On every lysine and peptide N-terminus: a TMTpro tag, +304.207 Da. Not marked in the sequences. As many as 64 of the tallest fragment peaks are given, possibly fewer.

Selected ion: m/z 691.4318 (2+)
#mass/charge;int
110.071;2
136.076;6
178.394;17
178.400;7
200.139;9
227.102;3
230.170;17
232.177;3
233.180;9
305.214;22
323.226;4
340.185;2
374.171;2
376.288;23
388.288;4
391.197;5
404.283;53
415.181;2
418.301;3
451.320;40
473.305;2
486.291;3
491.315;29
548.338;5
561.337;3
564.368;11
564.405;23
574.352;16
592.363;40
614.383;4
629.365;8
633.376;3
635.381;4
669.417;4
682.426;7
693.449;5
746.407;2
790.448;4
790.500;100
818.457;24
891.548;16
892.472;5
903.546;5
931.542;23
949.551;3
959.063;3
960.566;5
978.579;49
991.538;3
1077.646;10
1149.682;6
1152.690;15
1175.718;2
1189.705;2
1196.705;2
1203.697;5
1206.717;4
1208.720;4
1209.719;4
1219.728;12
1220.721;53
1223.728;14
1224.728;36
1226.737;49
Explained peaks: 451.320 is y1+; 564.405 is y2+; 693.449 is y3+; 790.500 is y4+; 891.548 is y5+; 978.579 is y6+; 404.283 is b1+; 491.315 is b2+; 592.363 is b3+; 818.457 is b5+; 931.542 is b6+; 960.566 is y6-H2O+; 473.305 is b2-H2O+; 574.352 is b3-H2O+; 376.288 is a1+; 564.368 is a3+; 903.546 is a6+; 682.426 is precursor-H2O++; 227.102 is internal PE; 340.185 is internal PEL; 415.181 is internal STPE; 305.214 is cleaved tag
Sequences that fit:
1. VSTPELK (0.99)
Modified residues: only the fixed ones
Molecular formula: C50[13C]14H110N10[15N]4O18
Intensity explained: 58%
Protein's organism: Saccharomyces cerevisiae
Precursor neutral mass: 1380.849 Da
Stretches of unproven order: none

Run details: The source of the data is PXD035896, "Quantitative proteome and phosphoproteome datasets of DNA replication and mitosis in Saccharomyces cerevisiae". Sample from Saccharomyces cerevisiae. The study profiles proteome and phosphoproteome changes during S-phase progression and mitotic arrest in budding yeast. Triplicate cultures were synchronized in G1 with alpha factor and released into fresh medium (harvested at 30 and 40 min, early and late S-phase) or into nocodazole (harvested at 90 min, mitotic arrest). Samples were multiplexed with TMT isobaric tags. Conditions of this sample: strain: W303; material: cells; genotype: wild type; medium: YEPD (yeast extract, peptone, glucose); method: TMT isobaric labelling. Cleaved with trypsin. How were the ions fragmented? By HCD.